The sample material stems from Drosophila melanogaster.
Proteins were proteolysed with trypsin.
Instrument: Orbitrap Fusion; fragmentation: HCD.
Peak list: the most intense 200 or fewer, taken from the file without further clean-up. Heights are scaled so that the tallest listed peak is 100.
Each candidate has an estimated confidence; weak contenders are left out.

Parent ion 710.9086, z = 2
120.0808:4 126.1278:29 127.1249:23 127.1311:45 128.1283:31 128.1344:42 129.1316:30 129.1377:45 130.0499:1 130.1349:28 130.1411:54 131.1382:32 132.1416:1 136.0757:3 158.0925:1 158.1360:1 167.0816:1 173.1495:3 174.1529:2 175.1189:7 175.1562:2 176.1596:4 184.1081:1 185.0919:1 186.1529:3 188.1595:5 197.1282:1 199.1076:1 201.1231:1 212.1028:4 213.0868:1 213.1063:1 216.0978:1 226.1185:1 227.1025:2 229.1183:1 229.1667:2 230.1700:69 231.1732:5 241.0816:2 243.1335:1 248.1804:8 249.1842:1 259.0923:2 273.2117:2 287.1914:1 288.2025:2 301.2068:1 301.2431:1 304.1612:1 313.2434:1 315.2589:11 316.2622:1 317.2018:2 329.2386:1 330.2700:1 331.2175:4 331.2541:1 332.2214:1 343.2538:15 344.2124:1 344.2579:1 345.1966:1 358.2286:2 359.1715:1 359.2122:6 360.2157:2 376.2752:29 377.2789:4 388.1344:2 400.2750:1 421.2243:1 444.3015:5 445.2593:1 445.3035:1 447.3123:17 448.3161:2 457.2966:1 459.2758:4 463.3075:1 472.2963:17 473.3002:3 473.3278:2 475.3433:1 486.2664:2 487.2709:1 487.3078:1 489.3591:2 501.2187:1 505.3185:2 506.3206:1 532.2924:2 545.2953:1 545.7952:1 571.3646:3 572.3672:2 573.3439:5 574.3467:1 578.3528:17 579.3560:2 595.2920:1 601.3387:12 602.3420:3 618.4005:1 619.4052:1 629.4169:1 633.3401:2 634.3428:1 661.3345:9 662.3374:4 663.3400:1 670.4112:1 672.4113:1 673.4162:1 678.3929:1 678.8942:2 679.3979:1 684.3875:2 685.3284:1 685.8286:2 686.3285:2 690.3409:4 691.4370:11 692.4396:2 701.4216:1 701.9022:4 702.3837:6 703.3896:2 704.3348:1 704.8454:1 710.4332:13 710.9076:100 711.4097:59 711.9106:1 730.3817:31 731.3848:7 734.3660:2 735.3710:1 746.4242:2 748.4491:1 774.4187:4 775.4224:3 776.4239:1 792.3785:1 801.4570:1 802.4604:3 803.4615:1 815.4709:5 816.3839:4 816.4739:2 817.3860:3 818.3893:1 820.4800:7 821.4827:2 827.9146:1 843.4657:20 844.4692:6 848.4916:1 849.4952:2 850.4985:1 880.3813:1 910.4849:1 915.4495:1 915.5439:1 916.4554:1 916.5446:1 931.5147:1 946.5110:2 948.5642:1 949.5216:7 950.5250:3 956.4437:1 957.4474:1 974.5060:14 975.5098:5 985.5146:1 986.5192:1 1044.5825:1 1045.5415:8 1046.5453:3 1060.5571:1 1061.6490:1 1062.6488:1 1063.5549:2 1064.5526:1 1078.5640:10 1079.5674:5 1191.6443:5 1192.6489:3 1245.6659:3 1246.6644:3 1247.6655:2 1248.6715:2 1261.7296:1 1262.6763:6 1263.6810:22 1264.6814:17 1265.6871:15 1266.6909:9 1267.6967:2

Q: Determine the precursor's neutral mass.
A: (m/z − 1.00728) × 2 = 1419.803 Da.

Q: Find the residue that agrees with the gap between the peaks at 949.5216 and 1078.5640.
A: The separation is 129.0424, consistent with glutamate (E) at residue mass 129.0426.

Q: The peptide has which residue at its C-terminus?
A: It is lysine (K).

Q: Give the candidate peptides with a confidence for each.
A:
1) (tmt)-LEEEIMAK(tmt) (confidence 99%)

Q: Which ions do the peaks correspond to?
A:
- y1, 376.2752
- y2, 447.3123
- y3, 578.3528
- y4, 691.4370
- y5, 820.4800
- y6, 949.5216
- y7, 1078.5640
- b1, 343.2538
- b2, 472.2963
- b3, 601.3387
- b4, 730.3817
- b5, 843.4657
- b6, 974.5060
- b7, 1045.5415
- y6-H2O, 931.5147
- y7-H2O, 1060.5571
- a1, 315.2589
- a2, 444.3015
- a3, 573.3439
- a4, 702.3837
- a5, 815.4709
- a6, 946.5110
- parent-H2O^2+, 701.9022
- parent^2+, 710.9076
- internal EE-H2O, 241.0816
- internal EI, 243.1335
- internal EE, 259.0923
- internal EEE, 388.1344
- internal EEEI, 501.2187
- whole tag, 230.1700
- reporter, 126.1278
- reporter, 127.1249
- reporter, 127.1311
- reporter, 128.1283
- reporter, 128.1344
- reporter, 129.1316
- reporter, 129.1377
- reporter, 130.1349
- reporter, 130.1411
- reporter, 131.1382
- reporter 13C, 132.1416
- whole tag 13C, 231.1732
- a1 13C, 316.2622
- b1 13C, 344.2579
- y1 13C, 377.2789
- a2 13C, 445.3035
- y2 13C, 448.3161
- b2 13C, 473.3002
- a3 13C, 574.3467
- y3 13C, 579.3560
- b3 13C, 602.3420
- y4 13C, 692.4396
- a4 13C, 703.3896
- parent^2+ 13C, 711.4097
- parent^2+ 13C2, 711.9106
- b4 13C, 731.3848
- a5 13C, 816.4739
- y5 13C, 821.4827
- b5 13C, 844.4692
- y6 13C, 950.5250
- b6 13C, 975.5098
- b7 13C, 1046.5453
- y7 13C, 1079.5674

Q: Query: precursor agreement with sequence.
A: Calculated m/z 710.9097 implies an error of -1.6 ppm.

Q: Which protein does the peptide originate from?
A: Moesin/ezrin/radixin homolog 1 (Moe, P46150), residues 411 to 418; it is shared, with other genes numbering 1.

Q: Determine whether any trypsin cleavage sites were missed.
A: There are none.

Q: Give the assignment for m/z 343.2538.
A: m/z 343.2538: b1, the first residue (L), charge 1+.